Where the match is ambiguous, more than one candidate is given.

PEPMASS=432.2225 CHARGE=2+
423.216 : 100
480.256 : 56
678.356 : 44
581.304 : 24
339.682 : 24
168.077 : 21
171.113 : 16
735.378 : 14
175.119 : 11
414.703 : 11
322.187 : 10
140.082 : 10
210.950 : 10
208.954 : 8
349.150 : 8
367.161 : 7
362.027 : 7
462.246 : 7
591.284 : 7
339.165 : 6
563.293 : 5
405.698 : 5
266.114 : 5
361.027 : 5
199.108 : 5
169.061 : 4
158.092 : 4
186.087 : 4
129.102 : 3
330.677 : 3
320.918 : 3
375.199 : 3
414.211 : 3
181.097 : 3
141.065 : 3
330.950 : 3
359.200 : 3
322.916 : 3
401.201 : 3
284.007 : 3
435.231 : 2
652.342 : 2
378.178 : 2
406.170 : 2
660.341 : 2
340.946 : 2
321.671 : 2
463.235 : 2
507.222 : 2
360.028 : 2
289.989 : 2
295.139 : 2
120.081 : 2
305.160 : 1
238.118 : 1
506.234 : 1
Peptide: QGPTGTFR
Est. probability: 99%
Formula: C37H58N12O12 | Explained intensity: 74% | Neutral mass: 862.430 Da
Annotation:
imm(F)	120.081
a2	158.092
b2-H2O	168.077
b2-NH3	169.061
internal-PT-CO	171.113
y1	175.119
internal-PT-H2O	181.097
b2	186.087
internal-PT	199.108
b3-NH3	266.114
y2-NH3	305.160
y2	322.187
y6-H2O^2+	330.677
y6^2+	339.682
b4-NH3	367.161
prec-H2O^2+	423.216
y4-H2O	462.246
y4	480.256
y5-H2O	563.293
y5	581.304
y6-H2O	660.341
y6	678.356
y7	735.378

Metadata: The sample comes from Homo sapiens. Peptides were fragmented with HCD.